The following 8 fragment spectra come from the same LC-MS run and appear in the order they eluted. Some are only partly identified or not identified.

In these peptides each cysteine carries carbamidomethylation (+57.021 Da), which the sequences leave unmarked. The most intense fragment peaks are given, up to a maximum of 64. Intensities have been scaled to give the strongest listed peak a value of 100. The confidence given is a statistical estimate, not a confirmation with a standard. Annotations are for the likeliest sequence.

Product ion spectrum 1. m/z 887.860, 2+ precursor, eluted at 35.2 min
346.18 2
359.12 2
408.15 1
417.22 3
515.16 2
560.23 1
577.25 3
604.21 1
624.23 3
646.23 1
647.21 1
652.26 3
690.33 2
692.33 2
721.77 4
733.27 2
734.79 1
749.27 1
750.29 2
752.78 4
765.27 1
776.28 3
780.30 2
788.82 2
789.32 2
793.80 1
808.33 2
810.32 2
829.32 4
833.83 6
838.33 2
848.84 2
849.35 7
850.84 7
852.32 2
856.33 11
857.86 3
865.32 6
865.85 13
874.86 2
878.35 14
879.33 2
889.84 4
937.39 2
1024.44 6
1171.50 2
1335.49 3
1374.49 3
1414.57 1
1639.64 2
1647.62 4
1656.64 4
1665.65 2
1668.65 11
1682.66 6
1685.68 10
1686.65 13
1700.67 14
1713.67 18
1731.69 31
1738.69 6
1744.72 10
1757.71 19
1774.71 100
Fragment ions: 346.18 -> y3 | 417.22 -> y4 | 577.25 -> y5 | 690.33 -> y6 | 937.39 -> y8 | 1024.44 -> y9 | 1171.50 -> y10 | 1414.57 -> y12 | 852.32 -> y15^2+ | 604.21 -> b6 | 838.33 -> b8 | 560.23 -> y5-NH3 | 1685.68 -> y15-H2O | 1686.65 -> y15-NH3 | 733.27 -> b7-H2O | 810.32 -> a8 | 879.33 -> precursor-NH3^2+
Proposed sequence: ASSDDQFSSCLCANGR
Est. probability: 90%

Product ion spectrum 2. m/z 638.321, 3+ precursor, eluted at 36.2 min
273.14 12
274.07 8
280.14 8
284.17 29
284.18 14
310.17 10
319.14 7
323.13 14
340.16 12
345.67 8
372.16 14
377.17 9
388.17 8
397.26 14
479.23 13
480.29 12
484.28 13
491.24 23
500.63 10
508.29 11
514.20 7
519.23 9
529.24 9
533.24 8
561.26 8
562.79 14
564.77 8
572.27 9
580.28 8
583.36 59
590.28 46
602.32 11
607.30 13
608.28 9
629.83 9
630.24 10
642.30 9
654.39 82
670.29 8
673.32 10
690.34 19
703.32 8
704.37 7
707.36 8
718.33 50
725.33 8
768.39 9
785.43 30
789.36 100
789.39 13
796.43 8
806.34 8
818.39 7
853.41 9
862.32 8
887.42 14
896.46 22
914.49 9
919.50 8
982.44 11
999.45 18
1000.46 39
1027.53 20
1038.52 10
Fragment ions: 284.17 -> y2 | 397.26 -> y3 | 484.28 -> y4 | 583.36 -> y5 | 654.39 -> y6 | 785.43 -> y7 | 1027.53 -> y9 | 562.79 -> y10^2+ | 519.23 -> b4 | 590.28 -> b5 | 718.33 -> b6 | 789.36 -> b7 | 1000.46 -> b9 | 564.77 -> b10^2+ | 896.46 -> y8-NH3 | 491.24 -> a4 | 690.34 -> a6 | 340.16 -> internal PNQ | 372.16 -> internal YAH
Proposed sequence: FYAHAQAPNQMAVSLHK
Est. probability: 99%

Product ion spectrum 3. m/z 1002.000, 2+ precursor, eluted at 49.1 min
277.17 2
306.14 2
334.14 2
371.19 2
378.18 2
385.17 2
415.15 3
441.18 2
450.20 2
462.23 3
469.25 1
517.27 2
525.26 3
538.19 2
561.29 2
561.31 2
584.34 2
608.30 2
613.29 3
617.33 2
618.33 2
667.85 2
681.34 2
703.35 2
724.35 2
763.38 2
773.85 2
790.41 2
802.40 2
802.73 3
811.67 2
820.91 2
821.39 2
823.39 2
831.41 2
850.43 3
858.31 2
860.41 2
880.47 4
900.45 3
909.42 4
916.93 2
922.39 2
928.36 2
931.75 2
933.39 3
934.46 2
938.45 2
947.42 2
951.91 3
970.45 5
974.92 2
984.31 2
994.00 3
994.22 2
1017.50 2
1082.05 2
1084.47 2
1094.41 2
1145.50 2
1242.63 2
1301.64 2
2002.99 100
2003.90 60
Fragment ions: 561.29 -> y5 | 724.35 -> y6 | 1017.50 -> y9 | 1301.64 -> y12 | 820.91 -> y15^2+ | 306.14 -> b3 | 821.39 -> b16^2+ | 763.38 -> y14-H2O^2+ | 2002.99 -> precursor
Proposed sequence: GFTGPEIQGVGVHYAQTNK
Est. probability: 80%

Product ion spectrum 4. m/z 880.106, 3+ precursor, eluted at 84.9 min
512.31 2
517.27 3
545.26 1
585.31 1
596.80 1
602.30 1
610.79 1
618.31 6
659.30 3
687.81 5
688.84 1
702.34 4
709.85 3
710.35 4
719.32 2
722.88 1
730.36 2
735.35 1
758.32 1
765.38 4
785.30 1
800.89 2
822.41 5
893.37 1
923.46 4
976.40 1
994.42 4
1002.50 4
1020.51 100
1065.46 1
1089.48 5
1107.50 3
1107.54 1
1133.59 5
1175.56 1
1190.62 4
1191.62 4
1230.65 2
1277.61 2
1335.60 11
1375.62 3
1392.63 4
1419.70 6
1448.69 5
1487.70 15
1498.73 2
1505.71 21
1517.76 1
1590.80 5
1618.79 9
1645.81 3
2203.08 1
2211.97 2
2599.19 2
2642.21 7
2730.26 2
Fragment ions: 545.26 -> y9^2+ | 610.79 -> y10^2+ | 1505.71 -> y13 | 1618.79 -> y14 | 1020.51 -> b9 | 1133.59 -> b10 | 1190.62 -> b11 | 709.85 -> b13^2+ | 659.30 -> y11-NH3^2+ | 1487.70 -> y13-H2O | 800.89 -> y14-H2O^2+ | 1002.50 -> b9-H2O | 710.35 -> b13^2+ iso1 | 1191.62 -> b11 iso1
Proposed sequence: EVLSKFGQMLGNNMQDFHSQISK
Est. probability: 30%

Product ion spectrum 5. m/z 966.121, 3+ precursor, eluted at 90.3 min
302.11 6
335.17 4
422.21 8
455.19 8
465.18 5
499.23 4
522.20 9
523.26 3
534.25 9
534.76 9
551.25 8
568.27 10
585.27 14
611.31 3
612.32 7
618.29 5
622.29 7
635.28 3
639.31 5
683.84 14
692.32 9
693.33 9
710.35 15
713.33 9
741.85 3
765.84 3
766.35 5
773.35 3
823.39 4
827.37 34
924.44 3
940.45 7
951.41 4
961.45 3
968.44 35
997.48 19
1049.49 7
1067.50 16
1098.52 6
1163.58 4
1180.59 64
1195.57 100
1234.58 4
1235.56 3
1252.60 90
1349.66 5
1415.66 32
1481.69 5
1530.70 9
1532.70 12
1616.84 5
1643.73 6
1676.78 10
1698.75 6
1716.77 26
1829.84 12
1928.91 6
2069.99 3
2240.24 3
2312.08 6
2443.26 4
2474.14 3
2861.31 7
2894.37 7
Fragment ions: 335.17 -> y3 | 422.21 -> y4 | 585.27 -> y5 | 713.33 -> y6 | 827.37 -> y7 | 940.45 -> y8 | 997.48 -> y9 | 1098.52 -> y10 | 1195.57 -> y11 | 1252.60 -> y12 | 1415.66 -> y13 | 1530.70 -> y14 | 765.84 -> y14^2+ | 1716.77 -> y15 | 1829.84 -> y16 | 1928.91 -> y17 | 455.19 -> b3 | 568.27 -> b4 | 639.31 -> b5 | 710.35 -> b6 | 968.44 -> b8 | 1067.50 -> b9 | 1180.59 -> b10 | 1481.69 -> b12 | 2069.99 -> b18 | 2312.08 -> b20 | 1234.58 -> y12-H2O | 1235.56 -> y12-NH3 | 618.29 -> y12-NH3^2+ | 1698.75 -> y15-H2O | 551.25 -> b4-NH3 | 622.29 -> b5-NH3 | 693.33 -> b6-NH3 | 951.41 -> b8-NH3 | 1049.49 -> b9-H2O | 1349.66 -> b11-NH3 | 302.11 -> internal WD | 465.18 -> internal WDY | 522.20 -> internal WDYG | 611.31 -> internal PTGINQ | 766.35 -> y14^2+ iso1
Proposed sequence: QYYIAAEEVIWDYGPTGINQYSGMK
Est. probability: 99%

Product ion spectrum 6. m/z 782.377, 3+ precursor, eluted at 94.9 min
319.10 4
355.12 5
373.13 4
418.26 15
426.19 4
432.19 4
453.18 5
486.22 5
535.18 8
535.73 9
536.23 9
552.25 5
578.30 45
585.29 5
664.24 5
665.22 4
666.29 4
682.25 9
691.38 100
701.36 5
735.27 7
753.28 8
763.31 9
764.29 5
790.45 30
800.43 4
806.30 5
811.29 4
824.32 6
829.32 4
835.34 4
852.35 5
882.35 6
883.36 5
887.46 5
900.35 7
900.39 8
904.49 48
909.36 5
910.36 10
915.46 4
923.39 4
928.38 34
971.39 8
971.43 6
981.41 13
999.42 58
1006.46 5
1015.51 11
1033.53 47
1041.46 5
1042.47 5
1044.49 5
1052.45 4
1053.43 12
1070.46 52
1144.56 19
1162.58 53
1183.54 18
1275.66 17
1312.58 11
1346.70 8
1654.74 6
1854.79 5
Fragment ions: 418.26 -> y4 | 578.30 -> y5 | 691.38 -> y6 | 790.45 -> y7 | 904.49 -> y8 | 1033.53 -> y9 | 1162.58 -> y10 | 1275.66 -> y11 | 1346.70 -> y12 | 552.25 -> b5 | 666.29 -> b6 | 928.38 -> b8 | 999.42 -> b9 | 1070.46 -> b10 | 1183.54 -> b11 | 1312.58 -> b12 | 1654.74 -> b15 | 887.46 -> y8-NH3 | 1144.56 -> y10-H2O | 763.31 -> b7-H2O | 764.29 -> b7-NH3 | 981.41 -> b9-H2O | 1006.46 -> b10-CH4SO | 1052.45 -> b10-H2O | 1053.43 -> b10-NH3 | 900.39 -> a8 | 971.43 -> a9 | 1042.47 -> a10 | 319.10 -> internal CSA | 355.12 -> internal EEN-H2O | 373.13 -> internal EEN | 432.19 -> internal LCSA | 486.22 -> internal IEEN
Proposed sequence: VFSM(+15.99)ANDFAAIEENVLCSALK
Est. probability: 99%

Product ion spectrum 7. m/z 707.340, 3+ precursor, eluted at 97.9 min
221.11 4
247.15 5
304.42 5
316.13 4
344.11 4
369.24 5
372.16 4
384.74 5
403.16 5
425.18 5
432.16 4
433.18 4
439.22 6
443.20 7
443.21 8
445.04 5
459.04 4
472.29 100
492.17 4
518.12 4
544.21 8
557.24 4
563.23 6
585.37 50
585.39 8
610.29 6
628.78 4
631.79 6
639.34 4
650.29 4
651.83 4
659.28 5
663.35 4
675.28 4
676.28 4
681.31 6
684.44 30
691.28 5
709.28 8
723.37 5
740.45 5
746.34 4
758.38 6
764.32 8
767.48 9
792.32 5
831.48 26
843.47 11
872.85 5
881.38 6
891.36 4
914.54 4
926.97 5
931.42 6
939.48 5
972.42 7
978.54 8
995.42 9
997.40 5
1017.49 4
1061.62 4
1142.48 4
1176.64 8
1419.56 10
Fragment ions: 472.29 -> y4 | 585.37 -> y5 | 684.44 -> y6 | 831.48 -> y7 | 978.54 -> y8 | 1142.48 -> b10 | 767.48 -> y7-CH4SO | 914.54 -> y8-CH4SO | 1176.64 -> y10-CH4SO | 316.13 -> b3-NH3 | 931.42 -> b9-CH4SO | 1419.56 -> b12-NH3 | 433.18 -> internal M(+15.99)LGD
Proposed sequence: NAFTEM(+15.99)LGDFFM(+15.99)VIPSIR
Est. probability: 90%

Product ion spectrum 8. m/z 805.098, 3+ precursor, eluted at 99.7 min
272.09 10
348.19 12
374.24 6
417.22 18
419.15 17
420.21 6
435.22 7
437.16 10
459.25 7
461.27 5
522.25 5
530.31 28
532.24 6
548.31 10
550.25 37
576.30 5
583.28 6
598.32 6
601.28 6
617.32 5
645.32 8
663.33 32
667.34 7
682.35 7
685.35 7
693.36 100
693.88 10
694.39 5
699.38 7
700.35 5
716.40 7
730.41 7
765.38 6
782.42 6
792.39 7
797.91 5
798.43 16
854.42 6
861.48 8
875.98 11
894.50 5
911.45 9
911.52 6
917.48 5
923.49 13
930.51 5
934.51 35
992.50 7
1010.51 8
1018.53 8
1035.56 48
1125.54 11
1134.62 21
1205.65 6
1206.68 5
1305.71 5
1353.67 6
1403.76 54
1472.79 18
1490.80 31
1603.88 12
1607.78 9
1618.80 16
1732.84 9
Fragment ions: 417.22 -> y3 | 530.31 -> y4 | 693.36 -> y5 | 934.51 -> y7 | 1035.56 -> y8 | 1134.62 -> y9 | 1205.65 -> y10 | 1403.76 -> y12 | 1490.80 -> y13 | 1603.88 -> y14 | 875.98 -> y15^2+ | 437.16 -> b4 | 550.25 -> b5 | 663.33 -> b6 | 923.49 -> b8 | 1010.51 -> b9 | 917.48 -> y7-NH3 | 459.25 -> y7-NH3^2+ | 1018.53 -> y8-NH3 | 693.88 -> y12-NH3^2+ | 1472.79 -> y13-H2O | 272.09 -> b3-H2O | 419.15 -> b4-H2O | 532.24 -> b5-H2O | 645.32 -> b6-H2O | 792.39 -> b7-H2O | 992.50 -> b9-H2O | 522.25 -> a5 | 348.19 -> internal SFL | 374.24 -> internal FLL | 435.22 -> internal SSFL | 461.27 -> internal SFLL | 598.32 -> internal PTAVTQ
Proposed sequence: DSSFLLFLSPTAVTQIYLQNR
Est. probability: 98%
Likely also present: TGVDIDVGSALYASDK, charge 2, m/z 805.91; its peaks: 420.21 -> y4 | 601.28 -> b6 | 700.35 -> b7 | 854.42 -> y8 | 911.45 -> y9 | 1125.54 -> y11

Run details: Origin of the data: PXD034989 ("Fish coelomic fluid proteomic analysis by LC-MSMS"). For digestion, trypsin was used. These spectra were measured on timsTOF Pro.